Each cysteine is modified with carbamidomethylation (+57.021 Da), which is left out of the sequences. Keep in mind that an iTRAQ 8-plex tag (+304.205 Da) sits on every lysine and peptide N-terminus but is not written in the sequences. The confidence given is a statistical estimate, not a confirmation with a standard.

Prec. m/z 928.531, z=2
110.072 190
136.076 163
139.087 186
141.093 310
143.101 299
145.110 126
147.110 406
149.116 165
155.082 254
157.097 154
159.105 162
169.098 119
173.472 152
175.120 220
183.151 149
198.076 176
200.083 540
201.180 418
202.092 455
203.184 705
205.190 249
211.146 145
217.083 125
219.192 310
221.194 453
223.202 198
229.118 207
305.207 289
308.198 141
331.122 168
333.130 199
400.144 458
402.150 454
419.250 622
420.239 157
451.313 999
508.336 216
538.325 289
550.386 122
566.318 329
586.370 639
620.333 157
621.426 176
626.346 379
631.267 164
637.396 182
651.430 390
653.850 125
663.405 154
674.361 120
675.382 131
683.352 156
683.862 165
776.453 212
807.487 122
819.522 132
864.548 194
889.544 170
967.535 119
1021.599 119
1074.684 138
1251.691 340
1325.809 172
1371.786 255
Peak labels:
- y1 +K, 451.31
- y2 +W, 637.40
- y5 +MQA, 967.54
- b1 +N, 419.25
- b2 +F, 566.32
- b4 +PL, 776.45
- b5 +L, 889.54
- a2, 538.33
- tag ion, 305.21
Match: NFPLLMQAWK, very high, 99%
Formula: C74[13C]14H138N20[15N]2O19S; Theoretical neutral mass: 1855.0640 Da; Explained intensity: 20%; Backbone bonds with an ion: 6 of 9; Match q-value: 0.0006; Measured neutral mass: 1855.047 Da; Cleavage: one end was not made by the enzyme; Order not shown by the fragments: P3-L4, M6-A8

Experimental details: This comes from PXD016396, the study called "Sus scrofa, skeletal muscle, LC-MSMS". Organism of origin: Sus scrofa domesticus. Sample details: run type: fraction series; strain: Duroc x Landrace x Large White crossbred; material: longissimus dorsi skeletal muscle; multiplexed diets: control (1.31% lysine), lysine deficiency (0.83% lysine), lysine rescue, pooled reference; fraction: 14. Protein cleavage by trypsin. Acquired on Orbitrap Fusion with HCD.